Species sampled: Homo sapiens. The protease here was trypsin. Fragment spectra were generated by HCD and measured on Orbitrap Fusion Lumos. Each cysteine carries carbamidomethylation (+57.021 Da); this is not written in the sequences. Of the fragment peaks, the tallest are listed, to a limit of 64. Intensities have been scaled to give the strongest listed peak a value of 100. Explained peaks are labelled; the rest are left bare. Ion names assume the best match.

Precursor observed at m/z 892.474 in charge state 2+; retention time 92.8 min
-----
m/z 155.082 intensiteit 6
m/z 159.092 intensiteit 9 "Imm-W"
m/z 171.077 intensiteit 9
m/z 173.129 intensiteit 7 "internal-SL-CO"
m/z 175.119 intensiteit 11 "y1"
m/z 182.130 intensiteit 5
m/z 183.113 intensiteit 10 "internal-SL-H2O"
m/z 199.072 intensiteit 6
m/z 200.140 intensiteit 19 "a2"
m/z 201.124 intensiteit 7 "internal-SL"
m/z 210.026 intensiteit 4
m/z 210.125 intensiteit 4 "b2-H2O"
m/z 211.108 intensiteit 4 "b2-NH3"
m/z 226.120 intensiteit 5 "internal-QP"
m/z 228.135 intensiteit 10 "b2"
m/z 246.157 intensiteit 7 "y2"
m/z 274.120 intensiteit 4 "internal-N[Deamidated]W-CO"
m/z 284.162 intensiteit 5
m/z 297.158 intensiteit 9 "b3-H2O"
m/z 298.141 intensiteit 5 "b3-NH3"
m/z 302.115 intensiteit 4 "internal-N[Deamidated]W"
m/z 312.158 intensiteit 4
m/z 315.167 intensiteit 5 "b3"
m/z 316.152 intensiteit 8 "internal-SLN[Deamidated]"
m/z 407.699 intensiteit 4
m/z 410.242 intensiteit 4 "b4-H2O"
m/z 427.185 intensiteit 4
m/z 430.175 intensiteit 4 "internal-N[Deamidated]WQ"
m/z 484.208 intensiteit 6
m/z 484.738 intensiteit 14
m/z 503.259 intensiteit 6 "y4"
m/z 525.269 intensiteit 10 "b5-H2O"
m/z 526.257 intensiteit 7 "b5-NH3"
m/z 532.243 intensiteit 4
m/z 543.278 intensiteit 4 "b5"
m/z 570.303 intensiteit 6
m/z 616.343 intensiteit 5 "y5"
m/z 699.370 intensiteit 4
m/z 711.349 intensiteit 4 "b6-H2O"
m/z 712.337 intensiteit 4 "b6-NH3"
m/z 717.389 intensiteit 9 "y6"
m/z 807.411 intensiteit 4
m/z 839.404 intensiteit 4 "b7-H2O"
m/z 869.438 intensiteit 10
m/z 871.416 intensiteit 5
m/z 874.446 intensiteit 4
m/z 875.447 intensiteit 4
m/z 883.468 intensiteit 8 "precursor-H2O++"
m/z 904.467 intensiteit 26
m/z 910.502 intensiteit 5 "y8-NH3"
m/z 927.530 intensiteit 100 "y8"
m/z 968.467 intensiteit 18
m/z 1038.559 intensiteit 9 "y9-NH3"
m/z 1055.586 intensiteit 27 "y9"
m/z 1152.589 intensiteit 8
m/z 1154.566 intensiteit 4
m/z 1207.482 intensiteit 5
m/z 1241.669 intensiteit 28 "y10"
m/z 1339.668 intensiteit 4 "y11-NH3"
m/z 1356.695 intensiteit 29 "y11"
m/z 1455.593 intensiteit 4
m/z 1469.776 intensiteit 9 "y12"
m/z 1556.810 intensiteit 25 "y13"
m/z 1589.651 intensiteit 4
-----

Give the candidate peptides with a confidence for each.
{"QVSLN[Deamidated]WQPLTLQEAR": "99%"}

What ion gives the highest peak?
The ion y8 accounts for m/z 927.530: the last 8 residues (PLTLQEAR), charge 1+.